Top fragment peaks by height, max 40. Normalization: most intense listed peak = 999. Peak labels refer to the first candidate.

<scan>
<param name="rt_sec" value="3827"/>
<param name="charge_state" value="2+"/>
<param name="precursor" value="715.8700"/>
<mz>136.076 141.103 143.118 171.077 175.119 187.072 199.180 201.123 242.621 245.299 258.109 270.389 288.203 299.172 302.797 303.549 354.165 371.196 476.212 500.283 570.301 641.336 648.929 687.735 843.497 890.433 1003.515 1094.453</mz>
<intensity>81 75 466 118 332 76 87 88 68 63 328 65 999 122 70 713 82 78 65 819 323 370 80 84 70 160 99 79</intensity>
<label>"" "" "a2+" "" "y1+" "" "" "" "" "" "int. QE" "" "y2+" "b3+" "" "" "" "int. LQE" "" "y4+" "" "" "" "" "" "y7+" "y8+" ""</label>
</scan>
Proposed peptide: GLQELFQDPDLR, probability 0.99
Modified residues: none; Formula: C63H99N17O21; Theoretical neutral mass: 1429.7201 Da; Precursor error: +3.7 ppm; Backbone bonds with an ion: 6 of 11; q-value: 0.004; Termini: one end was not made by the enzyme

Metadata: Organism of origin: Equus caballus. Recorded for this sample: material: dentin. Digestion was done with trypsin. Instrument for these spectra: Q Exactive HF.